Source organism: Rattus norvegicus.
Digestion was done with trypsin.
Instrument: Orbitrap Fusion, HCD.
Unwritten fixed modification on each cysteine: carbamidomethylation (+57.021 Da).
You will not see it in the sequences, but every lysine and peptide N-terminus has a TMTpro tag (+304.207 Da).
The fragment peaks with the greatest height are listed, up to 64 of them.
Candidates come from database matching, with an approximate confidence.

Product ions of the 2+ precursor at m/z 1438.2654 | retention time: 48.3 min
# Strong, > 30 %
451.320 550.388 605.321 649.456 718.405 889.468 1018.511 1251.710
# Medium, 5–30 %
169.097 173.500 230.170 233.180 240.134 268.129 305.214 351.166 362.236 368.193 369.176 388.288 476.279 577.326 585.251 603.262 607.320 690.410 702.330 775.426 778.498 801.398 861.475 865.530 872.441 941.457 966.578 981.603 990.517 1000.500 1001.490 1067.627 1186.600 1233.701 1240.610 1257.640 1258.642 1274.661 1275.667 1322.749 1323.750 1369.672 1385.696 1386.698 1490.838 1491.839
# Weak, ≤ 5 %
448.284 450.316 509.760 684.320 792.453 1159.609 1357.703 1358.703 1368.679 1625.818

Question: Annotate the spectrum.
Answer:
* 169.10 = int(PA)
* 240.13 = int(PAA)
* 305.21 = cleaved tag
* 362.24 = b1
* 368.19 = int(PAAQ)
* 369.18 = int(EPAA)
* 448.28 = a2
* 451.32 = y1
* 476.28 = b2
* 550.39 = y2
* 577.33 = a3
* 603.26 = int(PSTTSE)
* 605.32 = b3
* 649.46 = y3
* 690.41 = a4
* 718.41 = b4
* 775.43 = b5
* 778.50 = y4
* 861.48 = a6
* 865.53 = y5
* 872.44 = b6-17
* 889.47 = b6
* 966.58 = y6
* 990.52 = a7
* 1000.50 = b7-18
* 1001.49 = b7-17
* 1018.51 = b7
* 1067.63 = y7
* 1186.60 = b9
* 1233.70 = y9-18
* 1240.61 = b10-17
* 1251.71 = y9
* 1257.64 = b10
* 1258.64 = b10 isotope
* 1322.75 = y10
* 1323.75 = y10 isotope
* 1357.70 = a11
* 1358.70 = a11 isotope
* 1368.68 = b11-17
* 1369.67 = b11-17 isotope
* 1385.70 = b11
* 1386.70 = b11 isotope
* 1490.84 = y12
* 1491.84 = y12 isotope

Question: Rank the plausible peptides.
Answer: GNELGNEPAAQPAAPSTTSEVVK
Probability correct: 99%

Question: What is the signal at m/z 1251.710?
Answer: You are looking at y9 at m/z 1251.710, which corresponds to the last 9 residues (PSTTSEVVK), charge 1+.

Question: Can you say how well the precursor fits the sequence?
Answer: m/z (calc) = 1438.2683; error = -2.0 ppm.

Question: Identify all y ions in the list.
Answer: y1, y2, y3, y4, y5, y6, y7, y9, y10 and y12.

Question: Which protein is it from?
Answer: Membrane-associated phosphatidylinositol transfer protein 1 (Pitpnm1, Q5U2N3), residues 803 to 825.